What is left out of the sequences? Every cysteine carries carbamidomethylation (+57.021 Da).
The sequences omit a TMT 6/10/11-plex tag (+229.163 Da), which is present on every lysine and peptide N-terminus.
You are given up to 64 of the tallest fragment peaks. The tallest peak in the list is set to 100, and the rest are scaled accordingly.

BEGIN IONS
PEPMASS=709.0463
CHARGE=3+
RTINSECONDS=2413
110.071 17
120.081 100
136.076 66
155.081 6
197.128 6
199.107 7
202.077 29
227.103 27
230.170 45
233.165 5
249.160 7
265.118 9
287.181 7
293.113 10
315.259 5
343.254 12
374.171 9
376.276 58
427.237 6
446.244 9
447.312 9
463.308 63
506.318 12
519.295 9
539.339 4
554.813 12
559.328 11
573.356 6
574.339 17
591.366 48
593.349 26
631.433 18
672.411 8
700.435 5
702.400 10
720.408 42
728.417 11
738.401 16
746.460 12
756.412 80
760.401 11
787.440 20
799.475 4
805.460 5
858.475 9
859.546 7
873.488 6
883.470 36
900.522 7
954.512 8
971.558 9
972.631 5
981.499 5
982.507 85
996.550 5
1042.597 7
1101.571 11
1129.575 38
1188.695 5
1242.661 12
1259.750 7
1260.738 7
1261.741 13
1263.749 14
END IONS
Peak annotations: 120.081 Imm-F; 982.507 b6; 756.412 b4; 136.076 Imm-Y; 463.308 y2; 376.276 y1; 591.366 y3; 230.170 intact tag; 720.408 y4; 1129.575 b7; 883.470 y5; 227.103 int. PE; 593.349 b3; 574.339 y3-NH3; 738.401 b4-H2O; 343.254 b1; 506.318 b2; 1242.661 b8; 728.417 a4; 702.400 y4-H2O; 293.113 int. YE; 374.171 int. PEF; 265.118 int. YE-CO; 954.512 a6; 199.107 int. PE-CO; 287.181 y3-H2O^2+; 573.356 y3-H2O; 315.259 a1; 996.550 y6
Ranking:
1. IYSYPEFLYEQSK, firm, 99%
Formula: C96[13C]8H151N17[15N]2O28
Mass error: -0.7 ppm
Measured neutral mass: 2124.117 Da
Order taken from the database: P5-E6
Another precursor seems to contribute: SELIDAIAK, charge 2, m/z 709.44; its peaks: 446.244 b2; 447.312 y2; 559.328 b3; 631.433 y4; 672.411 b4; 746.460 y5; 787.440 b5; 858.475 b6; 859.546 y6; 971.558 b7; 972.631 y7; 1042.597 b8

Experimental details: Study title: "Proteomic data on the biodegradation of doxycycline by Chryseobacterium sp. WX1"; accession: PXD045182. The sample comes from Chryseobacterium sp. P567. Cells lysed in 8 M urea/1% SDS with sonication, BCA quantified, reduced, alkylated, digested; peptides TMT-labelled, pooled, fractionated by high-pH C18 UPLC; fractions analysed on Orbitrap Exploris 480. Experimental condition: strain: WX1; material: cells; time: 24 h; medium: doxycycline degradation medium. Digestion enzyme: trypsin. The mass spectrometer used was Orbitrap Exploris 480, with HCD as the fragmentation method.